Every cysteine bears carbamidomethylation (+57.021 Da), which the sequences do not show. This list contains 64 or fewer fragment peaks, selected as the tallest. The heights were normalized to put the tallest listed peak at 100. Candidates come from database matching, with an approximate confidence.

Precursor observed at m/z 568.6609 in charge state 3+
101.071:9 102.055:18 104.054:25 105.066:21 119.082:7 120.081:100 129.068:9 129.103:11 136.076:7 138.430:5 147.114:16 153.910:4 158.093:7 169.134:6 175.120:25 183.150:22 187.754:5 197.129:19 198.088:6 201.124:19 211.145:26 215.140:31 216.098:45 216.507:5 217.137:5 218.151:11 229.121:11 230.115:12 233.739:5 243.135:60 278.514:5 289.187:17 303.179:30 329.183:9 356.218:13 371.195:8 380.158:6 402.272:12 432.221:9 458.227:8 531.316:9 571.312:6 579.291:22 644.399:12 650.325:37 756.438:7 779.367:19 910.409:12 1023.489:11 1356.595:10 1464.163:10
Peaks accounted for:
m/z 147.114: y1
m/z 218.151: y2
m/z 289.187: y3
m/z 402.272: y4
m/z 531.316: y5
m/z 644.399: y6
m/z 216.098: b2
m/z 329.183: b3
m/z 458.227: b4
m/z 571.312: b5
m/z 129.103: y1-H2O
m/z 201.124: y2-NH3
m/z 198.088: b2-H2O
m/z 356.218: int. IEL
m/z 371.195: int. QIE
m/z 101.071: immonium Q
m/z 102.055: immonium E
m/z 120.081: immonium F
ID: SQIELFITQLEIAAK
Match probability: 99%
Other candidates: none found
Chemical formula: C78H130N18O24 | Calculated monoisotopic mass: 1702.9505 Da | Intensity explained: 40% | Bond coverage: 10 of 14 | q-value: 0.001

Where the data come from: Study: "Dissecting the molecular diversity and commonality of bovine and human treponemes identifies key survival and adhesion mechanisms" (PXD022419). Sample conditions: organism: Treponema sp. T19; material: cell pellet. The proteins underwent trypsin digestion. MS used: Q Exactive.